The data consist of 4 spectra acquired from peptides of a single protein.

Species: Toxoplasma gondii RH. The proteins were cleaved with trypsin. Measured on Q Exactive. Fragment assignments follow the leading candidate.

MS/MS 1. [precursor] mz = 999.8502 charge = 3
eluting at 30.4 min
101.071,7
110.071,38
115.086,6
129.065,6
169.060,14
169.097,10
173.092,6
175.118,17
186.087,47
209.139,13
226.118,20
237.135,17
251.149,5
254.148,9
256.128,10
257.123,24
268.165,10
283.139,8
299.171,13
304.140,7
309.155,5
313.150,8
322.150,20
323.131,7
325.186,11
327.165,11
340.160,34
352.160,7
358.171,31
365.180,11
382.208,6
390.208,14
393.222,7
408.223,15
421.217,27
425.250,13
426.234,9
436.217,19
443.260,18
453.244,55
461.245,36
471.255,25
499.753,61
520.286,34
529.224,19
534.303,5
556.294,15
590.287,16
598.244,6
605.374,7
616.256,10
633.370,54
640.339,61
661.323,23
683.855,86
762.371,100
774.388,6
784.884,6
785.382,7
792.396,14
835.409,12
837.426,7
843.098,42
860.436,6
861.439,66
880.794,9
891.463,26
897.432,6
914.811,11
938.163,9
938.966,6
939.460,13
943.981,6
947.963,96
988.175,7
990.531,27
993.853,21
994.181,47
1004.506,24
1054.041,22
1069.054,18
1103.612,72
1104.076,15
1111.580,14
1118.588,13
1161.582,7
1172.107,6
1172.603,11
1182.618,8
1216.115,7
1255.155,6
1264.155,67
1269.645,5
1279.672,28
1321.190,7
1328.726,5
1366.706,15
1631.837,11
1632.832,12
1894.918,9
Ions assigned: 101.071 (immonium Q) | 110.071 (immonium H) | 169.060 (b2-NH3) | 169.097 (int(PA)) | 173.092 (int(AT)) | 175.118 (y1) | 186.087 (b2) | 209.139 (int(HV-CO)) | 226.118 (int(PQ)) | 237.135 (int(HV)) | 251.149 (int(IH)) | 256.128 (int(SPA)) | 257.123 (b3) | 304.140 (int(PSH-H2O)) | 309.155 (int(PQT-H2O)) | 322.150 (int(PSH)) | 327.165 (int(PQT)) | 340.160 (b4-H2O) | 358.171 (b4) | 390.208 (y3) | 421.217 (int(PSHV)) | 443.260 (a5) | 453.244 (b5-H2O) | 461.245 (y4) | 471.255 (b5) | 499.753 (y9^2) | 520.286 (int(PSHVV)) | 529.224 (int(PQTSD)) | 556.294 (y10^2) | 590.287 (y5) | 616.256 (int(PQTSDS)) | 633.370 (int(PSHVVL)) | 640.339 (y12^2) | 661.323 (y6) | 683.855 (y13^2) | 762.371 (y7) | 774.388 (b8-H2O) | 784.884 (y15^2) | 785.382 (y15^2 M+1) | 792.396 (b8) | 835.409 (y16^2) | 861.439 (y8) | 891.463 (b9) | 938.966 (y18-H2O^2) | 939.460 (y18-H2O^2 M+1) | 943.981 (b19^2) | 947.963 (y18^2) | 990.531 (b10) | 993.853 (p-H2O^3) | 994.181 (p-NH3^3) | 1004.506 (y19^2) | 1054.041 (y20^2) | 1069.054 (b21^2) | 1103.612 (b11) | 1111.580 (y10) | 1118.588 (b22^2) | 1172.107 (y22^2) | 1172.603 (y22^2 M+1) | 1182.618 (y11) | 1264.155 (y24^2) | 1279.672 (y12) | 1328.726 (b13) | 1366.706 (y13) | 1631.837 (b16) | 1632.832 (b16 M+1) | 1894.918 (y18)
Proposed peptide: GQATLPSHVVLPQTSDSPAIHVTAEASQR
Posterior probability: 99%

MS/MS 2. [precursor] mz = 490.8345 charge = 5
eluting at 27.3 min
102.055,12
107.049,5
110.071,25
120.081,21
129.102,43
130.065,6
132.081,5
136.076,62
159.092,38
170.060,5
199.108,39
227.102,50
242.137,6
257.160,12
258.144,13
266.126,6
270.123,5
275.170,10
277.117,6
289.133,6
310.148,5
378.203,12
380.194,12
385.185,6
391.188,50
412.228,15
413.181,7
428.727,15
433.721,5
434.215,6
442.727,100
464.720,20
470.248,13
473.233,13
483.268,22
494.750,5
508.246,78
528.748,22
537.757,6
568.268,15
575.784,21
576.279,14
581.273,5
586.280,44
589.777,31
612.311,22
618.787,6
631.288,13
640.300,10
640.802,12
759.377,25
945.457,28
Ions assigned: 102.055 (immonium E) | 110.071 (immonium H) | 120.081 (immonium F) | 129.102 (y1-H2O) | 136.076 (immonium Y) | 159.092 (b3^2) | 199.108 (b2-NH3) | 227.102 (int(PE)) | 242.137 (y4^2) | 257.160 (y2-H2O) | 258.144 (y2-NH3) | 266.126 (int(HQ)) | 275.170 (y2) | 277.117 (int(FE)) | 378.203 (b7^2) | 380.194 (y6^2) | 391.188 (y9^3) | 412.228 (y3) | 413.181 (int(PEW)) | 433.721 (b8-H2O^2) | 434.215 (b8-NH3^2) | 442.727 (b8^2) | 464.720 (y7-NH3^2) | 473.233 (y7^2) | 483.268 (y4) | 508.246 (b9^2) | 528.748 (y8-H2O^2) | 537.757 (y8^2) | 581.273 (b10-NH3^2) | 586.280 (y9^2) | 589.777 (b10^2) | 612.311 (y5) | 631.288 (b11-H2O^2) | 640.300 (b11^2) | 640.802 (b11^2 M+1) | 759.377 (y6) | 945.457 (y7)
Proposed peptide: KSTVTTHEMYTPEWFEAHQK
Posterior probability: 99%

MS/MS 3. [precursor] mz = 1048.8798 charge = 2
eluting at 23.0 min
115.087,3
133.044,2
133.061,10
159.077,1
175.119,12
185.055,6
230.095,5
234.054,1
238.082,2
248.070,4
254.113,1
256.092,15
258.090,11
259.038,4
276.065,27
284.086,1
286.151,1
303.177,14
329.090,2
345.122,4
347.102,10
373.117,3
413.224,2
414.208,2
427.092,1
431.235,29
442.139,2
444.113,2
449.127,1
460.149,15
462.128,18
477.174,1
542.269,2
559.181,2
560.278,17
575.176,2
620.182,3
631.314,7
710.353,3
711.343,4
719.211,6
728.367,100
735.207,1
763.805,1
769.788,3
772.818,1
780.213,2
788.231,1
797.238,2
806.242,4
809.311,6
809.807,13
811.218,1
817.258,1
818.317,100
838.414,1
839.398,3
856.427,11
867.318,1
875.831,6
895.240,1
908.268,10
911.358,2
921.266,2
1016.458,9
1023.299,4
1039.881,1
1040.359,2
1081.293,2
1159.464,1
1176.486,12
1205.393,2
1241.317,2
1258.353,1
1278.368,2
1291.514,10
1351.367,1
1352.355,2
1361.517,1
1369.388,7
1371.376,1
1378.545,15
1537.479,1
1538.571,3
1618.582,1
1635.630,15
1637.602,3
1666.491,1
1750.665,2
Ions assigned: 133.044 (immonium C(cam)) | 175.119 (y1) | 230.095 (int(PC[+57.0215]-CO)) | 248.070 (a2) | 258.090 (int(PC[+57.0215])) | 276.065 (b2) | 286.151 (y2-NH3) | 303.177 (y2) | 329.090 (b3-H2O) | 345.122 (int(PC[+57.0215]S)) | 347.102 (b3) | 373.117 (int(DPC[+57.0215])) | 413.224 (y3-H2O) | 414.208 (y3-NH3) | 431.235 (y3) | 444.113 (b4-H2O) | 449.127 (int(C[+57.0215]C[+57.0215]Q)) | 460.149 (int(DPC[+57.0215]S)) | 462.128 (b4) | 542.269 (y4-H2O) | 559.181 (b5) | 560.278 (y4) | 620.182 (int(PC[+57.0215]SDC[+57.0215])) | 631.314 (y5) | 710.353 (y6-H2O) | 711.343 (y6-NH3) | 719.211 (b6) | 728.367 (y6) | 769.788 (y12^2) | 780.213 (int(PC[+57.0215]SDC[+57.0215]C[+57.0215])) | 788.231 (b7-H2O) | 806.242 (b7) | 809.311 (y13-H2O^2) | 809.807 (y13-NH3^2) | 818.317 (y13^2) | 838.414 (y7-H2O) | 839.398 (y7-NH3) | 856.427 (y7) | 867.318 (y14-NH3^2) | 875.831 (y14^2) | 911.358 (y15^2) | 921.266 (b8) | 1016.458 (y8) | 1039.881 (p-H2O^2) | 1040.359 (p-NH3^2) | 1081.293 (b9) | 1159.464 (y9-NH3) | 1176.486 (y9) | 1291.514 (y10) | 1351.367 (b11-H2O) | 1352.355 (b11-NH3) | 1361.517 (y11-NH3) | 1369.388 (b11) | 1378.545 (y11) | 1537.479 (b13) | 1538.571 (y12) | 1635.630 (y13) | 1750.665 (y14)
Proposed peptide: DC[+57.0215]ADPC[+57.0215]SDC[+57.0215]C[+57.0215]QPAEQQR
Posterior probability: 99%

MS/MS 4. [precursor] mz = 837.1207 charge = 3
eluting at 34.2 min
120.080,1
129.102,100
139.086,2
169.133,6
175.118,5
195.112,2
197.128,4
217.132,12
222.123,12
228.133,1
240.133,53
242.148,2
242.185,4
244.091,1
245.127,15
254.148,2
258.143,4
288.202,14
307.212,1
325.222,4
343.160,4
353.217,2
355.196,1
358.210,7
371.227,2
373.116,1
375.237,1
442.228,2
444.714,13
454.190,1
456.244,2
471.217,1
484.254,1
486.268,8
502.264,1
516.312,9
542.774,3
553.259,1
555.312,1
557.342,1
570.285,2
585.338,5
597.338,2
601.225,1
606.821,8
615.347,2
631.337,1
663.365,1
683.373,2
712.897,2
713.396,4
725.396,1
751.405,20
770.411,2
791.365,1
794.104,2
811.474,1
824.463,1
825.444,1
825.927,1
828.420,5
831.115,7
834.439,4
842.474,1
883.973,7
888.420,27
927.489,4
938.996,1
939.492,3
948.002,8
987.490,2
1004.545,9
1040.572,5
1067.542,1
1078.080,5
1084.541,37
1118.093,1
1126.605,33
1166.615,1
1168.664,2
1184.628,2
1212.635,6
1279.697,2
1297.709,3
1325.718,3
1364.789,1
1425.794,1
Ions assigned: 120.080 (immonium F) | 169.133 (int(PV-CO)) | 175.118 (y1) | 197.128 (int(PV)) | 217.132 (int(PF-CO)) | 228.133 (int(QV)) | 240.133 (b2-H2O) | 242.148 (int(LQ)) | 242.185 (int(IK)) | 244.091 (int(QD)) | 245.127 (int(PF)) | 258.143 (b2) | 288.202 (y2) | 325.222 (int(KPV)) | 343.160 (int(VQD)) | 355.196 (b3) | 358.210 (int(PFL)) | 373.116 (int(PC[+57.0215]D)) | 442.228 (int(VQDV)) | 444.714 (y7^2) | 456.244 (int(QDVI)) | 471.217 (int(QVQD)) | 484.254 (b4-H2O) | 486.268 (int(PFLQ)) | 502.264 (b4) | 516.312 (y4) | 542.774 (y9^2) | 585.338 (int(PFLQV)) | 597.338 (b5-H2O) | 601.225 (int(PC[+57.0215]DVE)) | 606.821 (y10^2) | 615.347 (b5) | 631.337 (y5) | 663.365 (y11^2) | 712.897 (y12^2) | 713.396 (int(PFLQVQ)) | 725.396 (b6-H2O) | 751.405 (y19^3) | 770.411 (y13^2) | 791.365 (y6) | 794.104 (y20^3) | 824.463 (b7-H2O) | 825.444 (b7-NH3) | 825.927 (y14-NH3^2) | 831.115 (p-H2O^3) | 834.439 (y14^2) | 842.474 (b7) | 883.973 (y15^2) | 888.420 (y7) | 938.996 (y16-H2O^2) | 939.492 (y16-NH3^2) | 948.002 (y16^2) | 987.490 (y8) | 1004.545 (y17^2) | 1067.542 (b9-H2O) | 1078.080 (y18^2) | 1084.541 (y9) | 1118.093 (y19-NH3^2) | 1126.605 (y19^2) | 1166.615 (b10-H2O) | 1184.628 (b10) | 1212.635 (y10) | 1279.697 (b11-H2O) | 1297.709 (b11) | 1325.718 (y11) | 1425.794 (b12)
Proposed peptide: EKPFLQVQDVIKPVPC[+57.0215]DVEIR
Posterior probability: 99%

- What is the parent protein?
  Alveolin domain containing intermediate filament IMC1 (BN1205_024030, A0A0F7V263).

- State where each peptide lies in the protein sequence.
  DCADPCSDCCQPAEQQR (4-20), GQATLPSHVVLPQTSDSPAIHVTAEASQR (21-49), EKPFLQVQDVIKPVPCDVEIR (392-412), KSTVTTHEMYTPEWFEAHQK (516-535).

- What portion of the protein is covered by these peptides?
  The sequence coverage is 87 of 609 residues, equal to 14%.